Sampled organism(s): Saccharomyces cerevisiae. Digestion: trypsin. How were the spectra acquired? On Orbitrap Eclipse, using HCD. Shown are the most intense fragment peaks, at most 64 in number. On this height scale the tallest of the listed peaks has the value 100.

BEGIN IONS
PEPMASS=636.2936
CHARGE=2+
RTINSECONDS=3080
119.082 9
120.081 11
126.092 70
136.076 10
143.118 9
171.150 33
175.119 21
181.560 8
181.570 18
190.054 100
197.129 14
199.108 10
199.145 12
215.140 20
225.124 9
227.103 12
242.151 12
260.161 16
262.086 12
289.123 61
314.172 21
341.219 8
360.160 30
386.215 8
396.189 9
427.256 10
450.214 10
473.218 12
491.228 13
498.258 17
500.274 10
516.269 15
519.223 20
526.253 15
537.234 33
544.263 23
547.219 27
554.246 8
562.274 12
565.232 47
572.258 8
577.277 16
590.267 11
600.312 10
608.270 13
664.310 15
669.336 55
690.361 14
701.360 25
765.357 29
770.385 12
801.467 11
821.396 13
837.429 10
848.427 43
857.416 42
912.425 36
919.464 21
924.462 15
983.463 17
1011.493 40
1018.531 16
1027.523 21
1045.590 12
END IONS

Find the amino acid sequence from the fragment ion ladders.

The precursor's neutral mass is 1270.573 Da, given m/z 636.2936 and charge 2+.

y series (read from the C-terminus; start 19.018, water plus a proton):
y1 175.119: +156.101 = R
y3 450.214: +275.095 = a gap that fits M(+15.99) + Q (order open)
y5 664.310: +214.096 = a gap that fits D + V (order open)
y6 765.357: +101.047 = T
y7 912.425: +147.068 = F
y8 983.463: +71.038 = A
Gap from the last y ion to MH+: 288.12 = a gap that fits C(+57.02) + K (order open)

b series, read from the N-terminus, beginning at a proton (1.007):
b1 190.054: +189.047 = M(+15.99) with the terminal +42.01
b2 289.123: +99.069 = V
b3 360.160: +71.037 = A
b5 608.270: +248.110 = a gap that fits F + T (order open)

Putting the steps together: [+42.0106]-M[+15.9949]VAFT[gap 214.096][gap 275.095]R. This is not a full sequence.

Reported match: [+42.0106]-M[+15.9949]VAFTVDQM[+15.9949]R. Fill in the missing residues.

Gap 214.096 -> VD (214.095)
Gap 275.095 -> QM[+15.9949] (275.094)
The peptide's calculated mass is 1270.569 Da.

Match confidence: 0.99
Assignments:
m/z 175.119: y1
m/z 450.214: y3
m/z 664.310: y5
m/z 765.357: y6
m/z 912.425: y7
m/z 983.463: y8
m/z 190.054: b1
m/z 289.123: b2
m/z 360.160: b3
m/z 608.270: b5
m/z 386.215: y3-64
m/z 600.312: y5-64
m/z 701.360: y6-64
m/z 848.427: y7-64
m/z 919.464: y8-64
m/z 1018.531: y9-64
m/z 225.124: b2-64
m/z 590.267: b5-18
m/z 120.081: immonium F